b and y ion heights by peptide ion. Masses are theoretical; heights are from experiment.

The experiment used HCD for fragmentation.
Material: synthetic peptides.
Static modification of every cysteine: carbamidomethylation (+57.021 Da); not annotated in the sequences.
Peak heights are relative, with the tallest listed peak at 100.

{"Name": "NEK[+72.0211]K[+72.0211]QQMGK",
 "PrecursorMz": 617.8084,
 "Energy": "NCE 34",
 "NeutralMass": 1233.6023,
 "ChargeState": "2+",
 "productMz": [147.113, 204.134, 244.093, 335.175, 396.208, 444.209, 463.233, 496.266, 591.292, 644.325, 772.384, 791.408, 900.442, 991.524, 1031.483, 1120.567],
 "i": [28, 76, 21, 50, 3, 52, 33, 14, 52, 9, 4, 100, 4, 65, 1, 4],
 "ann": ["y1+", "y2+", "b2+", "y3+", "y6++", "b3+", "y4+", "y7++", "y5+", "b4+", "b5+", "y6+", "b6+", "y7+", "b7+", "y8+"]}

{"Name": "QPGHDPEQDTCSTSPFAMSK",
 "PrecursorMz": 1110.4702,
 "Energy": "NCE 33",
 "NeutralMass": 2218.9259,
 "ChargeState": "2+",
 "productMz": [147.113, 226.119, 234.145, 283.140, 365.185, 436.222],
 "i": [55, 42, 100, 58, 36, 36],
 "ann": ["y1+", "b2+", "y2+", "b3+", "y3+", "y4+"]}

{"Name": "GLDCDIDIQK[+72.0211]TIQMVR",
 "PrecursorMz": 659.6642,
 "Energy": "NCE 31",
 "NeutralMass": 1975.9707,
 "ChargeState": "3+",
 "productMz": [171.113, 175.119, 267.147, 274.187, 286.140, 374.213, 405.228, 446.170, 474.271, 533.286, 561.197, 615.787, 646.370, 674.281, 747.418, 766.411, 789.308, 846.426, 901.937, 947.534, 1075.593, 1303.704, 1331.615],
 "i": [60, 85, 2, 19, 32, 5, 54, 20, 6, 100, 18, 7, 49, 28, 98, 2, 4, 45, 8, 74, 17, 9, 4],
 "ann": ["b2+", "y1+", "y4++", "y2+", "b3+", "y6++", "y3+", "b4+", "y7++", "y4+", "b5+", "b10++", "y5+", "b6+", "y6+", "y12++", "b7+", "y13++", "b15++", "y7+", "y8+", "y10+", "b11+"]}

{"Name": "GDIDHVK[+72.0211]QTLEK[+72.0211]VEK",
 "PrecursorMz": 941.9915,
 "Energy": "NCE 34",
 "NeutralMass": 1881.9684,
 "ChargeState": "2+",
 "productMz": [147.113, 276.155, 286.140, 375.224, 533.762, 538.226, 575.340, 637.294, 704.383, 741.912, 799.425, 817.467, 837.410, 855.967, 918.514, 965.469, 1046.573, 1066.516, 1179.600, 1246.689, 1308.643, 1345.757, 1482.816, 1508.759, 1607.828, 1736.870],
 "i": [55, 58, 9, 34, 15, 100, 61, 96, 32, 43, 20, 17, 57, 17, 37, 38, 29, 37, 29, 94, 96, 42, 12, 39, 16, 6],
 "ann": ["y1+", "y2+", "b3+", "y3+", "b9++", "b5+", "y4+", "b6+", "y5+", "y11++", "y12++", "y6+", "b7+", "y13++", "y7+", "b8+", "y8+", "b9+", "b10+", "y9+", "b11+", "y10+", "y11+", "b12+", "b13+", "b14+"]}

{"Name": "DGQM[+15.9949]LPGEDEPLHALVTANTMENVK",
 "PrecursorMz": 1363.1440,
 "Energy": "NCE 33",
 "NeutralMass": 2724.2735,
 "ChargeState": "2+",
 "productMz": [147.113, 246.181, 301.114, 360.224, 448.150, 489.267, 561.234, 620.307, 718.312, 835.398, 883.959, 906.435, 1007.483, 1083.031, 1106.551, 1219.635, 1290.672, 1427.731, 1637.868],
 "i": [12, 14, 73, 25, 100, 27, 20, 11, 87, 13, 9, 16, 29, 37, 29, 22, 30, 15, 17],
 "ann": ["y1+", "y2+", "b3+", "y3+", "b4+", "y4+", "b5+", "y5+", "b13++", "y7+", "y16++", "y8+", "y9+", "y20++", "y10+", "y11+", "y12+", "y13+", "y15+"]}

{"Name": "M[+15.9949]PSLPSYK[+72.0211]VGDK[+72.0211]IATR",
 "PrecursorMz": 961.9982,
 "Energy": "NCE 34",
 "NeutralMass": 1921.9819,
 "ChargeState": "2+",
 "productMz": [175.119, 245.095, 276.167, 332.127, 347.204, 445.212, 460.288, 647.854, 660.404, 739.896, 775.431, 796.438, 832.452, 931.521, 1131.637, 1294.700, 1381.732, 1478.785, 1591.869, 1678.901, 1775.954],
 "i": [7, 34, 2, 12, 6, 5, 3, 1, 23, 10, 3, 2, 27, 22, 16, 7, 11, 100, 8, 5, 1],
 "ann": ["y1+", "b2+", "y2+", "b3+", "y3+", "b4+", "y4+", "y10++", "y5+", "y12++", "y6+", "y13++", "y7+", "y8+", "y9+", "y10+", "y11+", "y12+", "y13+", "y14+", "y15+"]}

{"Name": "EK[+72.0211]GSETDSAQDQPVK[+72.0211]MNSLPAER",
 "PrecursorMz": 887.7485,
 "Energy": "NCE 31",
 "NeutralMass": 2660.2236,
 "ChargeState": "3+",
 "productMz": [175.119, 302.135, 304.162, 330.166, 375.199, 387.187, 410.172, 453.688, 472.251, 474.219, 489.207, 553.236, 585.336, 603.262, 610.749, 657.348, 672.367, 674.779, 704.310, 786.410, 819.337, 906.369, 917.451, 977.406, 995.439, 1029.992, 1094.513, 1105.464, 1117.567, 1216.635, 1220.491, 1313.688, 1348.550, 1744.787],
 "i": [40, 4, 3, 5, 4, 9, 4, 6, 100, 5, 4, 5, 7, 6, 1, 35, 20, 1, 12, 41, 5, 9, 40, 13, 1, 9, 2, 2, 28, 8, 3, 42, 1, 1],
 "ann": ["y1+", "b5++", "y2+", "b2+", "y3+", "b3+", "b7++", "b8++", "y4+", "b4+", "b9++", "b10++", "y5+", "b5+", "b11++", "y11++", "y6+", "b12++", "b6+", "y7+", "b7+", "b8+", "y8+", "b9+", "b17++", "y18++", "y19++", "b10+", "y9+", "y10+", "b11+", "y11+", "b12+", "b15+"]}

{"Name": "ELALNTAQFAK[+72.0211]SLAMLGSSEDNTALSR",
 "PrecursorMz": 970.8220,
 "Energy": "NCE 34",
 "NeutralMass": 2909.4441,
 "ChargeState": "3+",
 "productMz": [175.119, 243.134, 262.151, 314.171, 375.235, 427.255, 446.272, 541.298, 547.320, 568.763, 625.305, 630.335, 642.346, 661.363, 673.851, 713.383, 730.393, 776.390, 841.441, 905.432, 988.510, 992.464, 1059.547, 1079.496, 1136.518, 1249.602, 1259.663, 1346.695, 1380.642, 1451.679, 1564.764, 1651.796],
 "i": [12, 10, 11, 15, 8, 3, 6, 4, 3, 1, 2, 6, 4, 17, 5, 3, 1, 15, 5, 17, 8, 23, 9, 31, 100, 25, 4, 3, 18, 11, 1, 3],
 "ann": ["y1+", "b2+", "y2+", "b3+", "y3+", "b4+", "y4+", "b5+", "y5+", "y11++", "y12++", "b11++", "b6+", "y6+", "b12++", "b7+", "b13++", "y7+", "b8+", "y8+", "b9+", "y9+", "b10+", "y10+", "y11+", "y12+", "b11+", "b12+", "y13+", "y14+", "y15+", "y16+"]}

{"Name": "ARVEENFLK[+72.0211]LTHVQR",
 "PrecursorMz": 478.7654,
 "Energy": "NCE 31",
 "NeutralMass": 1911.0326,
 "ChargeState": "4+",
 "productMz": [175.119, 228.146, 228.632, 270.156, 293.153, 303.178, 318.522, 320.680, 327.214, 356.217, 377.222, 402.246, 405.240, 423.709, 443.254, 456.257, 477.280, 480.251, 486.268, 529.283, 533.822, 539.305, 562.305, 580.309, 585.299, 607.356, 614.339, 640.353, 664.378, 699.342, 728.899, 753.437, 793.420, 846.410, 953.553, 959.495, 1066.637],
 "i": [48, 10, 1, 10, 2, 10, 5, 11, 6, 7, 21, 11, 5, 3, 7, 27, 100, 5, 4, 4, 40, 11, 3, 3, 26, 14, 3, 28, 4, 39, 4, 26, 4, 10, 7, 1, 1],
 "ann": ["y1+", "b2+", "b4++", "y4++", "b5++", "y2+", "y7+++", "y5++", "b3+", "y8+++", "y6++", "y3+", "y9+++", "b7++", "y10+++", "b4+", "y7++", "b8++", "y11+++", "y12+++", "y8++", "y4+", "y13+++", "b9++", "b5+", "y9++", "y14+++", "y5+", "y10++", "b6+", "y11++", "y6+", "y12++", "b7+", "y7+", "b8+", "y8+"]}

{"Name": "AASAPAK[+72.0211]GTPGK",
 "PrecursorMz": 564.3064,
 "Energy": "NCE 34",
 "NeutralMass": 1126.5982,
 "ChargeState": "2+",
 "productMz": [143.081, 147.113, 204.134, 230.114, 301.187, 414.235, 459.256, 659.372, 730.409, 827.462, 898.499, 985.531],
 "i": [30, 47, 18, 25, 34, 81, 18, 10, 8, 100, 9, 16],
 "ann": ["b2+", "y1+", "y2+", "b3+", "y3+", "y8++", "y5+", "y6+", "y7+", "y8+", "y9+", "y10+"]}

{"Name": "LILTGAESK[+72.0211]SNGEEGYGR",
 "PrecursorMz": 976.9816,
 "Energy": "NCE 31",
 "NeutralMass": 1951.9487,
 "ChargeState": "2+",
 "productMz": [175.119, 227.175, 232.140, 340.259, 395.204, 441.307, 452.225, 498.329, 581.268, 628.281, 698.408, 710.310, 728.321, 756.832, 767.332, 785.440, 861.415, 881.375, 968.407, 1168.523, 1186.631, 1255.555, 1384.598, 1455.635, 1512.656, 1613.704, 1726.788],
 "i": [29, 100, 36, 10, 14, 3, 43, 2, 16, 6, 3, 6, 1, 6, 27, 7, 8, 29, 76, 20, 1, 49, 35, 20, 24, 29, 12],
 "ann": ["y1+", "b2+", "y2+", "b3+", "y3+", "b4+", "y4+", "b5+", "y5+", "y11++", "b7+", "y6+", "y13++", "y14++", "y7+", "b8+", "b16++", "y8+", "y9+", "y10+", "b11+", "y11+", "y12+", "y13+", "y14+", "y15+", "y16+"]}

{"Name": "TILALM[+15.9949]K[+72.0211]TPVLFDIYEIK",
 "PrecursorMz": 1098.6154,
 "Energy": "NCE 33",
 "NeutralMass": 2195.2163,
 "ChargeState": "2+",
 "productMz": [147.113, 215.139, 260.197, 328.223, 389.239, 399.260, 512.344, 552.303, 618.847, 659.380, 665.387, 769.429, 780.414, 859.496, 927.482, 960.543, 1040.566, 1139.635, 1156.665, 1236.688, 1337.735, 1537.851, 1684.887, 1797.971],
 "i": [13, 72, 21, 60, 10, 43, 9, 34, 1, 3, 29, 1, 20, 3, 23, 3, 27, 5, 2, 100, 41, 19, 6, 6],
 "ann": ["y1+", "b2+", "y2+", "b3+", "y3+", "b4+", "b5+", "y4+", "y10++", "b6+", "y5+", "y12++", "y6+", "b7+", "y7+", "b8+", "y8+", "y9+", "b10+", "y10+", "y11+", "y12+", "y13+", "y14+"]}

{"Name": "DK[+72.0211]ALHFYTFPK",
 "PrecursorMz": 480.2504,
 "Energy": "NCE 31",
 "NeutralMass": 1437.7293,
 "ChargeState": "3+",
 "productMz": [147.113, 244.166, 246.644, 250.639, 316.150, 319.169, 328.176, 387.187, 391.234, 392.703, 470.240, 474.235, 492.282, 500.271, 524.759, 526.782, 562.300, 598.293, 637.330, 655.345, 662.358, 784.399, 802.413, 939.472, 947.462, 1048.510],
 "i": [26, 100, 1, 2, 29, 8, 6, 19, 11, 3, 62, 7, 14, 9, 1, 26, 43, 2, 8, 30, 10, 8, 29, 8, 1, 2],
 "ann": ["y1+", "y2+", "y4++", "b4++", "b2+", "b5++", "y5++", "b3+", "y3+", "b6++", "y7++", "b7++", "y4+", "b4+", "b8++", "y8++", "y9++", "b9++", "b5+", "y5+", "y10++", "b6+", "y6+", "y7+", "b7+", "b8+"]}